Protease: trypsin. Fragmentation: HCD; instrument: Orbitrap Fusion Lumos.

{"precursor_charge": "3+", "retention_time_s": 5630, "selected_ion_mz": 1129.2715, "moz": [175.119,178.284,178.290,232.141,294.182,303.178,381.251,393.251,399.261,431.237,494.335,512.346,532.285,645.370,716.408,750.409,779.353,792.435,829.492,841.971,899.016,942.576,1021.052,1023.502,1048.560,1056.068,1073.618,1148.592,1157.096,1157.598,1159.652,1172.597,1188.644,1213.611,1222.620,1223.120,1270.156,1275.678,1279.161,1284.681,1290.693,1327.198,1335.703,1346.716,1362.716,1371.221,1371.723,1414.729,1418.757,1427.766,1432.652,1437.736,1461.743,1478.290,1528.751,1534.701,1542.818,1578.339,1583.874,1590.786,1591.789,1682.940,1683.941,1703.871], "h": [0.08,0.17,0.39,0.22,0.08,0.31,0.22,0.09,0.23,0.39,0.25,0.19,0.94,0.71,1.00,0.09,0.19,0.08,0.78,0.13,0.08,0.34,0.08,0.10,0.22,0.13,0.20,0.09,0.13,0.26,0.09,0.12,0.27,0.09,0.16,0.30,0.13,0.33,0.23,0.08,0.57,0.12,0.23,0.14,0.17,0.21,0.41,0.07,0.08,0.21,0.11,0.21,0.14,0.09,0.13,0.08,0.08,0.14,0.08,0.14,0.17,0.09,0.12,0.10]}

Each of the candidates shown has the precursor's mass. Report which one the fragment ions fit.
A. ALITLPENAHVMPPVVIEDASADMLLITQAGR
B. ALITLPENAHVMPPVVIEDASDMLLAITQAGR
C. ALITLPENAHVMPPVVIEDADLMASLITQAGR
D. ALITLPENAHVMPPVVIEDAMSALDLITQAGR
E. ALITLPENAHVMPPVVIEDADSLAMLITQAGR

Option B. Tally of matched b and y ions: 26 for A, 34 for B, 25 for C, 25 for D and 27 for E.

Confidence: confident, 99%
Interpreted peaks: y1 = 175.119 | y2 = 232.141 | y3 = 303.178 | y4 = 431.237 | y5 = 532.285 | y6 = 645.370 | y7 = 716.408 | y8 = 829.492 | y9 = 942.576 | y10 = 1073.618 | y11 = 1188.644 | y12 = 1275.678 | y13 = 1346.716 | y14 = 1461.743 | y15 = 1590.786 | y16 = 1703.871 | y20^2+ = 1048.560 | y27^2+ = 1437.736 | b4 = 399.261 | b5 = 512.346 | b11 = 1159.652 | b12 = 1290.693 | b15 = 1583.874 | b15^2+ = 792.435 | b16 = 1682.940 | b16^2+ = 841.971 | b20^2+ = 1056.068 | b22^2+ = 1157.096 | b23^2+ = 1222.620 | b24^2+ = 1279.161 | b25^2+ = 1335.703 | b26^2+ = 1371.221 | b27^2+ = 1427.766 | b28^2+ = 1478.290 | b4-H2O = 381.251 | b5-H2O = 494.335 | b22-NH3^2+ = 1148.592 | b23-H2O^2+ = 1213.611 | b24-H2O^2+ = 1270.156 | b25-NH3^2+ = 1327.198 | b26-NH3^2+ = 1362.716 | b27-H2O^2+ = 1418.757 | internal PPV = 294.182 | internal PPVV = 393.251 | b22^2+ iso1 = 1157.598 | b23^2+ iso1 = 1223.120 | b26^2+ iso1 = 1371.723 | y15 iso1 = 1591.789 | b16 iso1 = 1683.941